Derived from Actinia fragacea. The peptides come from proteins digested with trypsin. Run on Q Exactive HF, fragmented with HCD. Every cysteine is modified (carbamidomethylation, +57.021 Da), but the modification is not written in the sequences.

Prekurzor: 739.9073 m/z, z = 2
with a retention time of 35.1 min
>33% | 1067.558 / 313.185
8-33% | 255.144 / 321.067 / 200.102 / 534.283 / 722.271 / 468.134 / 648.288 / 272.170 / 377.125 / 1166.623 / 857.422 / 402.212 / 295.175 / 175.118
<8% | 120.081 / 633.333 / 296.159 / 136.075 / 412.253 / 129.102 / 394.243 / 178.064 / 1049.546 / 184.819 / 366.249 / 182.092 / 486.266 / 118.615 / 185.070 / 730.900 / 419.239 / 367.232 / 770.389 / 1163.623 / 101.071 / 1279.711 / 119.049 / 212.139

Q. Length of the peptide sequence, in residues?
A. 15 amino acid residues.

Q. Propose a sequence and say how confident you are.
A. QALVPISHFGGGPAK
ID confidence: 99%
Could also be: none

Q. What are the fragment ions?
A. 486.266 y6 | 633.333 y7 | 770.389 y8 | 857.422 y9 | 1067.558 y11 | 534.283 y11++ | 1166.623 y12 | 1279.711 y13 | 200.102 b2 | 313.185 b3 | 412.253 b4 | 129.102 y1-H2O | 1049.546 y11-H2O | 182.092 b2-H2O | 295.175 b3-H2O | 296.159 b3-NH3 | 394.243 b4-H2O | 101.071 a1 | 730.900 precursor-H2O++ | 120.081 immonium F

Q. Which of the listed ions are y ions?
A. y6, y7, y8, y9, y11, y12 and y13.

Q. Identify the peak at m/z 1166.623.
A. Ion: y12. m/z: 1166.623. Corresponds to the last 12 residues (VPISHFGGGPAK), charge 1+.

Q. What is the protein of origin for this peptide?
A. Scavenger receptor cysteine-rich type 1 protein M130-like (LOC116306028, A0A6P8IWY9, Actinia tenebrosa), residues 972 to 986 (not unique: other genes encoding it, 2).

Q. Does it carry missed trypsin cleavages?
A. None.